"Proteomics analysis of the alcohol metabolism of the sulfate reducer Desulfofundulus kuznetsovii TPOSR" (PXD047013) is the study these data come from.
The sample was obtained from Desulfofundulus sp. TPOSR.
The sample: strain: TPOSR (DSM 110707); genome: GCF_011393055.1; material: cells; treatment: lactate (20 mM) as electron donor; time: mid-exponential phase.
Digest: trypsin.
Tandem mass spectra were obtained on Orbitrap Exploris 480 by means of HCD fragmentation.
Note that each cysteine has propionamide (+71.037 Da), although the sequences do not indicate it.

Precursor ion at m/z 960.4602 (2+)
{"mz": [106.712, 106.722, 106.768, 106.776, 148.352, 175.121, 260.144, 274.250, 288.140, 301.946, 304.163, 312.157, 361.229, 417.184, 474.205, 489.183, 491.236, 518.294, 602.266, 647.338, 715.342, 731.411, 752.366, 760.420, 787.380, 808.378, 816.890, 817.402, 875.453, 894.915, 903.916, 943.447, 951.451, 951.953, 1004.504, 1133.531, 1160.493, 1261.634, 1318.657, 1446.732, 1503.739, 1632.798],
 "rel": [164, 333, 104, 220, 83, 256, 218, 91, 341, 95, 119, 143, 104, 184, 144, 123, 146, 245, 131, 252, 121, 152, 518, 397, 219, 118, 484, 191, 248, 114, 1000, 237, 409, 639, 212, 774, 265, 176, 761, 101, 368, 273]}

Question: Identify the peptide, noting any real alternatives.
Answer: ICEGQGKEEDIETLER
Estimated probability: 99%

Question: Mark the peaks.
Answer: y1 at 175.121, a2 at 260.144, b2 at 288.140, y2 at 304.163, b3 at 417.184, b4 at 474.205, y4 at 518.294, b5 at 602.266, y5 at 647.338, y12-NH3++ at 715.342, y13++ at 752.366, y6 at 760.420, b7 at 787.380, y14-NH3++ at 808.378, y14++ at 816.890, y7 at 875.453, y15-H2O++ at 894.915, y15++ at 903.916, parent-H2O++ at 951.451, parent-NH3++ at 951.953, y8 at 1004.504, y9 at 1133.531, b10 at 1160.493, y10 at 1261.634, y11 at 1318.657, y12 at 1446.732, y13 at 1503.739, y14 at 1632.798